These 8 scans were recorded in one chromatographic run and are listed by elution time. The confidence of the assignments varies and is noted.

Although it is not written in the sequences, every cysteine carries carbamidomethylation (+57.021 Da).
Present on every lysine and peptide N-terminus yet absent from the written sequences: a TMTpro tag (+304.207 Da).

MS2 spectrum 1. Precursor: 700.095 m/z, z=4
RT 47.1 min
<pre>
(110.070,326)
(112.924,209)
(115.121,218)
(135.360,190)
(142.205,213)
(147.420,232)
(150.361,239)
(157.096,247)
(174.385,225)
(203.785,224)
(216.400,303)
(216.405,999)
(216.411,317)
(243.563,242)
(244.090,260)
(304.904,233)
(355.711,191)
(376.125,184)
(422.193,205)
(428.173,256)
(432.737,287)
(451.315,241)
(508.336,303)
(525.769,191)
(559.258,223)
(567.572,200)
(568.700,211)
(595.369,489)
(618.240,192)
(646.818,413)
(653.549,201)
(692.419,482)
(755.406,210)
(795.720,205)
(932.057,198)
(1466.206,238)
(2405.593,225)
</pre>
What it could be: {"GGQAHHGTQNPSQDQGNSPSGK": "high"}
PTMs: only the fixed ones
Calculated mass: 2796.3785 Da
Explained intensity: 29%
Taxon: Homo sapiens
Fragment annotation: y1+ (451.315); y2+ (508.336); y3+ (595.369); y4+ (692.419); b5+ (755.406); b8++ (525.769); b10++ (646.818); int PSQD (428.173); immonium H (110.070)

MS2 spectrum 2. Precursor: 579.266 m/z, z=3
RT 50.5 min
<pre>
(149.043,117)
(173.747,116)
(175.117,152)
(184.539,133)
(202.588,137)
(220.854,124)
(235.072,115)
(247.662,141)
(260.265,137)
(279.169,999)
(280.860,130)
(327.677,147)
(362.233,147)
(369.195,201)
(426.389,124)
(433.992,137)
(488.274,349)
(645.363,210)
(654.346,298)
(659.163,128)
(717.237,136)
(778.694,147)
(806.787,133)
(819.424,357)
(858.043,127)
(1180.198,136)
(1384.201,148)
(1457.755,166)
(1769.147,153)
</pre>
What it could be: {"GGS(ph)PSM(ox)SSAQVATR": "high"}
PTMs: phosphorylation on S3 and oxidation on M6
Calculated mass: 1734.7933 Da
Explained intensity: 22%
Taxon: Homo sapiens
Fragment annotation: y1+ (175.117); y6+ (645.363); y8+ (819.424); b1+ (362.233); b3-H3PO4+ (488.274)

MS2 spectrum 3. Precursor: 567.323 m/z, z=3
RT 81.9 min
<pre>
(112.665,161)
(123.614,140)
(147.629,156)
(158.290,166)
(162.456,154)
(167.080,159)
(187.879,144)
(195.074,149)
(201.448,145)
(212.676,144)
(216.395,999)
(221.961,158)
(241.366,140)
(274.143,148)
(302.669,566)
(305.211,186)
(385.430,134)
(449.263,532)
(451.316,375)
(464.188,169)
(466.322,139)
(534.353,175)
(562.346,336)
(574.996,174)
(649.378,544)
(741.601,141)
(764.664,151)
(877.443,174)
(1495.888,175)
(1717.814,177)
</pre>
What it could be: {"GSISIQTEEK": "low"}
Fragment annotation: y1+ (451.316); b2+ (449.263); b3+ (562.346); b4+ (649.378); a3+ (534.353)

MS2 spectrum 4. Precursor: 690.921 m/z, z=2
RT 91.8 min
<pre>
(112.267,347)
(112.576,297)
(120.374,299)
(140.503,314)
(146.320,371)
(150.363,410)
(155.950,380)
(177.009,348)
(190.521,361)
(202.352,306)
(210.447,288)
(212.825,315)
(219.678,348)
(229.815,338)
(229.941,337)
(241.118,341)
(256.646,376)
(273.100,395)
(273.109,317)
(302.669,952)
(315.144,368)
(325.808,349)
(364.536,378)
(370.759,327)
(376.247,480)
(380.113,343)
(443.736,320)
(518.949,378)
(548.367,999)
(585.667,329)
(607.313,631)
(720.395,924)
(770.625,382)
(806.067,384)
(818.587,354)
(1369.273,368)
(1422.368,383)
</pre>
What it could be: {"AACLLPK": "low"}
Fragment annotation: y2+ (548.367); b1+ (376.247); b3+ (607.313); b4+ (720.395)

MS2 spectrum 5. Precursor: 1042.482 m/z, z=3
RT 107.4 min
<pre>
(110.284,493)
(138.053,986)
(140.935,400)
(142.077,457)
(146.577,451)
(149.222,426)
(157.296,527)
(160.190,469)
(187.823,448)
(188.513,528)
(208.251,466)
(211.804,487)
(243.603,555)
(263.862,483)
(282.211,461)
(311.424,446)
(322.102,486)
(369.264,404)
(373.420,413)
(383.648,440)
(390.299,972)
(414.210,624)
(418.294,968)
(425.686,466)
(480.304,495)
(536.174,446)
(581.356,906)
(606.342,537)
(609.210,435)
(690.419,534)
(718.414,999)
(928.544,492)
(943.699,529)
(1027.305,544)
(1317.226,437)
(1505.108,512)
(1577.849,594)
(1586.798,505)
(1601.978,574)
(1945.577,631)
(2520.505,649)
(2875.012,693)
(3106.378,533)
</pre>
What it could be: unassigned

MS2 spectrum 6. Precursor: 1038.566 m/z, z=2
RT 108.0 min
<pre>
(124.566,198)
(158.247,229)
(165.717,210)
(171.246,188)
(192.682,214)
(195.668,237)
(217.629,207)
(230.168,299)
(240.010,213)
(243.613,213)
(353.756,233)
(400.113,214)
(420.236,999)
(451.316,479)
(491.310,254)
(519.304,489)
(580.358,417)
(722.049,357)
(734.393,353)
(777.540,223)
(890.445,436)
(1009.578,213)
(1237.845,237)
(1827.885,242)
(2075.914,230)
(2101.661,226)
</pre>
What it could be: {"DVSQSSISFQIEK": "high"}
PTMs: only the fixed ones
Calculated mass: 2075.1396 Da
Explained intensity: 44%
Taxon: Homo sapiens
Fragment annotation: y1+ (451.316); y2+ (580.358); b1+ (420.236); b2+ (519.304); b4+ (734.393); b6-H2O+ (890.445); a2+ (491.310)

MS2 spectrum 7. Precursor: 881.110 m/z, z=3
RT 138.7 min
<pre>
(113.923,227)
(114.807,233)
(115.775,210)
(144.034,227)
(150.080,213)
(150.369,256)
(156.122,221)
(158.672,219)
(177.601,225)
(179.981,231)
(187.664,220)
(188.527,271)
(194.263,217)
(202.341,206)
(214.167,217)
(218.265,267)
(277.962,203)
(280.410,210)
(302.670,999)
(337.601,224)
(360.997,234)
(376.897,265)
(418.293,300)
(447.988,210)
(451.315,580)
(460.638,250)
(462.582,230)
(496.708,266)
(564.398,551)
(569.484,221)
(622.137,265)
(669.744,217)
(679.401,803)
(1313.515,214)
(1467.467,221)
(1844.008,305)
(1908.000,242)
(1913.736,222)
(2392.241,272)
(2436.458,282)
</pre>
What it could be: {"IFNPS(ph)QESTADLSGM(ox)VLK": "very low", "IFNPSQESTADLS(ph)GM(ox)VLK": "very low", "IFNPSQES(ph)TADLSGM(ox)VLK": "very low", "IFNPSQEST(ph)ADLSGM(ox)VLK": "very low"}
Fragment annotation (top candidate): y1+ (451.315); y2+ (564.398); b1+ (418.293); b3+ (679.401)

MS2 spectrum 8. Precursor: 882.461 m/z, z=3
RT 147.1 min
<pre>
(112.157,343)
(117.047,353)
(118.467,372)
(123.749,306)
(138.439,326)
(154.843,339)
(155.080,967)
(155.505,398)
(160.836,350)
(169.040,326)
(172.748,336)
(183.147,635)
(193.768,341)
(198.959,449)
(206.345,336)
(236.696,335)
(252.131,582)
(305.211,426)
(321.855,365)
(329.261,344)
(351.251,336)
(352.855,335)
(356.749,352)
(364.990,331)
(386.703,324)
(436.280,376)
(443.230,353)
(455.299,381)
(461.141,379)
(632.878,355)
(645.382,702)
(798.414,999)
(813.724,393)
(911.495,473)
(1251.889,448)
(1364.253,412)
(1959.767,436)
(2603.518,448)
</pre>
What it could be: {"SLAS(ph)PGISPGPLTATIGGAVAGGGPR": "low"}
Fragment annotation: y5+ (443.230); y10+ (798.414); y11+ (911.495); b4-H3PO4+ (645.382)

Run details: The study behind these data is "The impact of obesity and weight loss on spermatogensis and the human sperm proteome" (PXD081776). The sample under study is from Homo sapiens. Obese participants were followed before and 3 and 6 months after bariatric surgery, and compared with normal-weight controls. Sperm and seminal fluid proteomes and phosphoproteomes were measured with TMT labelling. enzyme=trypsin. MS instrument: Q Exactive | fragmentation: HCD.